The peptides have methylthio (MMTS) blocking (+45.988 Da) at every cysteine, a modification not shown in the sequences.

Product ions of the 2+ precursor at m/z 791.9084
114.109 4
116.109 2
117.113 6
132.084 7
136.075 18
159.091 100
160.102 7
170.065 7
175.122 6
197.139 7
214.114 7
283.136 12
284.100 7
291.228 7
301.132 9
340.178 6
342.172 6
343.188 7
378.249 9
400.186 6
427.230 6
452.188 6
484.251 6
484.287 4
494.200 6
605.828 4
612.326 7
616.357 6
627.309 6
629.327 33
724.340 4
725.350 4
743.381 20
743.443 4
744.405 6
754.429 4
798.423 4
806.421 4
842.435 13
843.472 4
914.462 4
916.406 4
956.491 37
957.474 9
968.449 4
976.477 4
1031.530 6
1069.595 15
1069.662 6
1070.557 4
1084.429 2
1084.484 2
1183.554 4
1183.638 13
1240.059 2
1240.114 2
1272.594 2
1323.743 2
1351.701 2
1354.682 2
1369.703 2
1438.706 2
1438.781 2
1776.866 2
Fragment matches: y1 175.122, y7 629.327, y8 743.381, y9 842.435, y10 956.491, y11 1069.595, y12 1183.638, y13 1369.703, b3 214.114, b4 400.186, b6 627.309, y7-17 612.326, y8-18 725.350, y13-18 1351.701, b7-17 724.340, internal WN 301.132, internal NLN 342.172, imm. W 159.091
Possible sequences:
1) GGVWNLNVNPGTAGAR [high, 99%]
Molecular formula: C68H107N23O21
Monoisotopic mass: 1581.8012 Da
Share of listed intensity explained: 56%
Bond coverage: 8 of 15
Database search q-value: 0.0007
Residues the ladder does not order: G1-V3, P10-A15

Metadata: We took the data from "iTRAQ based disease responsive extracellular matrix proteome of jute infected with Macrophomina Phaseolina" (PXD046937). Origin (species): Corchorus olitorius. Sample conditions: run type: fraction series; material: seedling extracellular matrix; extract: CaCl2-extracted cell wall proteins; itraq mix: uninfected control (114), Macrophomina phaseolina infected 24 h (115), 48 h (116), 96 h (117); fraction: SCX fraction 8. The sample was digested using trypsin. The experiment used TripleTOF 6600 as its mass spectrometer.